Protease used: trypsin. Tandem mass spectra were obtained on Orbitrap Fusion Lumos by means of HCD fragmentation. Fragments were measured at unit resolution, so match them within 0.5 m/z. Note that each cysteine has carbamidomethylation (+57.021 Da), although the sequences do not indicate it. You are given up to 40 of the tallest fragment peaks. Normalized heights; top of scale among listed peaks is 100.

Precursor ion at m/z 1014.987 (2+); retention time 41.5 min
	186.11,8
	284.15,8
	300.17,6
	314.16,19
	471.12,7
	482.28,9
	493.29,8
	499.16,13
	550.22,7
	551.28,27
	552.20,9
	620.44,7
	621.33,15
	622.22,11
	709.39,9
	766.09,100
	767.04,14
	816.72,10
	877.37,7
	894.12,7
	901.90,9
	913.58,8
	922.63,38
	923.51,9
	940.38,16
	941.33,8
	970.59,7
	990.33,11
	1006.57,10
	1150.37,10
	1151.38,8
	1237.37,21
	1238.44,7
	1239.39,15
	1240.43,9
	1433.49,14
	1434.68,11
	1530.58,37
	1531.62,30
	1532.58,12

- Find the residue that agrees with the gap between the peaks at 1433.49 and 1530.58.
  The observed gap, 97.09, agrees with the residue mass of proline (P), 97.05.

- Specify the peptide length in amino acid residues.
  20 residues in total.

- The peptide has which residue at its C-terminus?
  Arginine, i.e. R.

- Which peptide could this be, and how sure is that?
  ANPDTPPVSCPALSAPPDGR(+10)
How sure: high

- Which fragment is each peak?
  551.28,y5
709.39,y7
990.33,y10
1150.37,y11
1237.37,y12
1433.49,y14
1530.58,y15
766.09,y15^2+
816.72,y16^2+
922.63,y18^2+
186.11,b2
499.16,b5
913.58,y18-H2O^2+
970.59,y19-H2O^2+
471.12,a5
552.20,y5 M+1
1151.38,y11 M+1
1238.44,y12 M+1
1434.68,y14 M+1
1531.62,y15 M+1

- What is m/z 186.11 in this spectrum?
  What appears at m/z 186.11 is b2, namely the first 2 residues (AN), charge 1+.

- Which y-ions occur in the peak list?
  y5, y7, y10, y11, y12, y14, y15, y16 and y18.

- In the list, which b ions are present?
  b2 and b5.

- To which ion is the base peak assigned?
  The identity of the m/z 766.09 peak is y15^2+: the last 15 residues (PPVSCPALSAPPDGR), charge 2+.